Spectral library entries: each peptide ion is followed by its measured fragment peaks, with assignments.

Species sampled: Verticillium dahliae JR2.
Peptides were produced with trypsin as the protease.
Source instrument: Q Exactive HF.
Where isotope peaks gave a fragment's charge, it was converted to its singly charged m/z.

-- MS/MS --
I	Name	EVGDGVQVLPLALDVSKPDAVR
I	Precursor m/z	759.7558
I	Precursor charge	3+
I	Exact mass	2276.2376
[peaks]
157.0969 | 2.09 = internal VG;
159.0773 | 1.27;
159.0921 | 2.45;
173.0563 | 2.23 = internal GD;
175.1188 | 4.71 = y1;
183.1132 | 12.05;
183.1491 | 5.58 = internal LP-CO;
185.1287 | 1.15 = internal LA;
185.1667 | 1.79;
199.1802 | 2.81;
200.1393 | 4.37 = internal VQ-CO;
201.1235 | 15.65 = a2;
211.1085 | 7.16 = b2-H2O;
211.1445 | 5.50 = internal LP;
228.1347 | 8.65 = internal VQ;
229.1185 | 2.84 = b2;
230.0772 | 10.46 = internal GDG;
255.1712 | 2.14;
268.1294 | 2.35 = b3-H2O;
272.1248 | 2.27 = internal VGD;
282.1811 | 8.39 = internal PLA;
283.1394 | 9.38;
285.1576 | 4.07 = internal GVQ;
286.1395 | 1.32 = b3;
301.1511 | 3.20;
323.2072 | 2.62;
327.2016 | 2.69 = internal VQV;
329.1437 | 3.34 = internal VGDG;
337.1503 | 2.69;
341.2186 | 3.24 = internal QVL;
345.2202 | 11.86 = y3;
367.2710 | 2.36;
383.1511 | 3.92 = b4-H2O;
384.2224 | 2.91 = internal GVQV;
395.2638 | 3.41 = internal LPLA;
440.1787 | 9.86 = b5-H2O;
458.1913 | 2.46 = b5;
493.2398 | 7.65;
510.2948 | 5.51 = internal PLALD;
511.2415 | 5.45;
529.2603 | 3.31;
539.2476 | 3.19 = b6-H2O;
556.2719 | 2.26;
557.3057 | 15.80 = y5;
685.3969 | 3.45 = y6;
748.4328 | 3.21;
772.4311 | 15.00 = y7;
796.9656 | 2.30 = y15^2+;
797.4749 | 2.95;
811.3644 | 2.30;
871.4980 | 13.28 = y8;
919.5051 | 1.84;
986.5289 | 16.43 = y9;
1034.5258 | 7.21;
1099.6115 | 13.95 = y10;
1133.5966 | 1.69;
1170.6426 | 4.62;
1170.6519 | 7.93 = y11;
1283.7378 | 3.87 = y12;
1291.6685 | 5.16;
1380.7841 | 100.00 = y13;
1493.8665 | 16.31 = y14;
1703.9679 | 5.92 = y16-NH3;
1749.8534 | 1.88
Estimated probability: 99%

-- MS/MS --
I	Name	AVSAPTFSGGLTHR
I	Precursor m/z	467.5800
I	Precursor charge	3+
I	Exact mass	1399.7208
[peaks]
109.9551 | 8.79;
110.0719 | 16.24 = immonium H;
120.0811 | 41.40 = immonium F;
129.1025 | 38.42;
136.0758 | 36.42;
143.1182 | 100.00 = a2;
147.1128 | 13.47;
171.1132 | 54.74 = b2;
175.1194 | 20.65 = y1;
181.0984 | 13.33 = internal PT-H2O;
193.0968 | 10.61;
199.1080 | 19.06 = internal PT;
219.1129 | 18.48;
224.2961 | 8.80;
240.1339 | 9.14 = b3-H2O;
297.3282 | 9.26;
338.1172 | 15.96;
377.8006 | 8.87;
413.2292 | 11.90 = y3;
507.3034 | 11.64;
536.7804 | 15.44 = y10^2+;
537.2894 | 15.39;
640.3568 | 20.30 = y6;
644.9977 | 9.33;
727.3860 | 59.74 = y7;
746.3287 | 8.69;
874.4504 | 47.76 = y8;
875.4696 | 32.19;
924.1882 | 10.58;
975.4957 | 18.65 = y9;
976.4863 | 12.13;
1119.1536 | 10.90
Estimated probability: 99%

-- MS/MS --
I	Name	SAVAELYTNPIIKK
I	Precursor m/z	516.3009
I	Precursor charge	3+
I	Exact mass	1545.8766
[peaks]
110.0717 | 13.35;
119.0497 | 4.21;
120.0810 | 17.32;
129.1026 | 52.15 = y1-H2O;
130.0867 | 16.11 = y1-NH3;
131.0706 | 3.90;
131.0818 | 100.00 = a2;
136.0758 | 65.23 = immonium Y;
141.1028 | 18.77;
143.1182 | 52.49 = internal AV-CO;
147.1131 | 26.78 = y1;
155.0812 | 4.17;
159.0770 | 68.80 = b2;
159.0916 | 11.60;
171.1130 | 51.27 = internal AV;
173.0925 | 28.34 = internal AE-CO;
173.1288 | 15.48;
175.1189 | 10.17;
183.1494 | 18.10 = internal PI-CO;
187.1435 | 3.92;
197.1282 | 10.06;
199.1808 | 17.03;
201.0872 | 54.25 = internal AE;
211.1443 | 18.12 = internal PI;
213.1240 | 9.19;
215.1397 | 18.33 = internal EL-CO;
216.0977 | 6.11 = internal TN;
218.1500 | 3.72;
242.1859 | 14.90 = internal IK;
243.1339 | 13.98 = internal EL;
249.1590 | 17.63 = internal LY-CO;
258.1446 | 28.00 = b3;
272.1734 | 5.67;
275.2070 | 32.08 = y2;
277.1550 | 4.60 = internal LY;
300.1559 | 35.38 = internal VAE;
314.1715 | 23.12 = internal AEL;
324.2296 | 10.36 = internal PII;
325.1875 | 6.12 = internal NPI;
329.1833 | 3.88 = b4;
388.2911 | 23.61 = y3;
426.2334 | 12.83 = internal TNPI;
452.3227 | 5.86 = internal PIIK;
489.3052 | 5.64;
501.3754 | 4.11 = y4;
562.2900 | 5.13;
598.4290 | 71.68 = y5;
623.3675 | 4.36;
645.3787 | 5.14 = y11^2+;
695.4336 | 4.77;
702.3807 | 4.06;
712.4741 | 27.91 = y6;
712.5939 | 3.56;
731.4421 | 4.00;
732.3913 | 34.38;
795.5031 | 3.68 = y7-H2O;
796.4957 | 3.77 = y7-NH3;
804.4778 | 3.67;
813.5211 | 64.55 = y7;
860.4866 | 4.87;
976.5836 | 82.62 = y8;
1089.6661 | 29.20 = y9;
1218.7063 | 4.03 = y10;
1355.6475 | 5.11
Estimated probability: 99%